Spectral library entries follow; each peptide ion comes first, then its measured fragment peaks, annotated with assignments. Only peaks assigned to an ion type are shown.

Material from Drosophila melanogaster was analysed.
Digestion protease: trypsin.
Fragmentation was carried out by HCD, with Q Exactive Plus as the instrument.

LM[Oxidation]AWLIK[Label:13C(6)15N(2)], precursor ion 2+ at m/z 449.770
86.097	100	Imm-L/I
137.117	9	y1-H2O
155.127	20	y1
197.129	7	b2-CH4SO
258.124	3	internal AW
261.127	7	b2
268.211	8	y2
332.164	4	b3
371.208	8	internal AWL
381.296	4	y3
417.770	17	precursor-CH4SO++
518.244	3	b4
567.329	2	b5-CH4SO
567.374	3	y4
631.327	4	b5
638.412	24	y5
721.449	5	y6-CH4SO
785.447	10	y6
Estimated probability: 99%

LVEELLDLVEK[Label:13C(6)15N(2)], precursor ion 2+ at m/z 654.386
102.055	8	Imm-E
137.117	7	y1-H2O
155.127	8	y1
185.165	100	a2
201.124	8	internal VE-CO
213.160	49	b2
229.119	9	internal VE
259.093	8	internal EE
284.170	8	y2
342.203	11	b3
372.176	5	internal EEL
383.239	8	y3
471.246	8	b4
496.323	10	y4
584.332	5	b5
611.350	18	y5
724.434	23	y6
812.442	5	b7
837.518	20	y7
966.561	22	y8
1077.592	9	y9-H2O
1095.604	64	y9
1194.680	5	y10
Estimated probability: 99%

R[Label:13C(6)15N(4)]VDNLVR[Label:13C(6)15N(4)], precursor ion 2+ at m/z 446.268
72.082	34	Imm-V
86.097	100	Imm-L/I
167.117	11	y1-H2O
185.127	93	y1
381.212	39	b3
495.254	12	b4
511.323	40	y4
608.339	32	b5
626.349	8	y5
679.413	15	a6
707.407	25	b6
725.419	12	y6
Estimated probability: 99%

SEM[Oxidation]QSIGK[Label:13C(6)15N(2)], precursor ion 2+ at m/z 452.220
86.097	41	Imm-L/I
137.117	37	y1-H2O
155.127	27	y1
189.087	100	a2
212.149	71	y2
217.082	79	b2
325.233	13	y3
344.184	24	y6++
412.265	22	y4
420.221	19	precursor-CH4SO++
540.324	25	y5
623.361	17	y6-CH4SO
687.360	62	y6
Estimated probability: 99%